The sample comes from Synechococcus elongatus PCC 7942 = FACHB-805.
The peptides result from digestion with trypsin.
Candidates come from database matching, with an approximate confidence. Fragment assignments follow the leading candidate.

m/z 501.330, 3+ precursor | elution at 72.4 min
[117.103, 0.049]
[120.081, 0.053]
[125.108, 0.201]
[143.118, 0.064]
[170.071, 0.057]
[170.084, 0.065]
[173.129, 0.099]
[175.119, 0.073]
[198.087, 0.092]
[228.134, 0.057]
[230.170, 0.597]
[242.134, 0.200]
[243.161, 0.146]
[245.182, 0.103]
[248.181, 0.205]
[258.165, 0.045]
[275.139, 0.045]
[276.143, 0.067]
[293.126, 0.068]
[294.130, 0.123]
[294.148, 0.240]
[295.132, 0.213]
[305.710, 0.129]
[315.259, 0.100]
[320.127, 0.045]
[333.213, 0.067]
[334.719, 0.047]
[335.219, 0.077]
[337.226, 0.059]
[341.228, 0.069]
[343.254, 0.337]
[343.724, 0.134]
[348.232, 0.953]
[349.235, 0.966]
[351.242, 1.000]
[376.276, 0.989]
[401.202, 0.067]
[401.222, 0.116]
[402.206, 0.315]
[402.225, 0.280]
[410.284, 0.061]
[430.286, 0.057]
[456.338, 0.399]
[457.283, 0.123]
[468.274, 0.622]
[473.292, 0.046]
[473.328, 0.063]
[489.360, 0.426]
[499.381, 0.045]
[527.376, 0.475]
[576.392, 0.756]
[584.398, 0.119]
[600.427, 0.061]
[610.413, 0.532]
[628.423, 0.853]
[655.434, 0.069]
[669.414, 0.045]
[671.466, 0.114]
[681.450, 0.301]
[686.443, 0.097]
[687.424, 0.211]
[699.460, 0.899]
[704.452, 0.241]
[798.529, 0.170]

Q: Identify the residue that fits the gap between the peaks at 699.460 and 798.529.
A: The gap amounts to 99.069; the matching residue is valine (V) at residue mass 99.068.

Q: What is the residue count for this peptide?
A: The peptide has 10 residues.

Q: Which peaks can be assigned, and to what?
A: 376.28 [y1+] | 489.36 [y2+] | 245.18 [y2++] | 576.39 [y3+] | 704.45 [y4+] | 343.25 [b1+] | 456.34 [b2+] | 527.38 [b3+] | 628.42 [b4+] | 699.46 [b5+] | 798.53 [b6+] | 686.44 [y4-H2O+] | 687.42 [y4-NH3+] | 343.72 [y4-H2O++] | 610.41 [b4-H2O+] | 681.45 [b5-H2O+] | 315.26 [a1+] | 499.38 [a3+] | 600.43 [a4+] | 671.47 [a5+] | 228.13 [internal VQ] | 230.17 [cleaved tag]

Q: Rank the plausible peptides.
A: [+229.1629]-LLATAVQSLK[+229.1629] - confident

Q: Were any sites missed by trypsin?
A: No missed cleavages.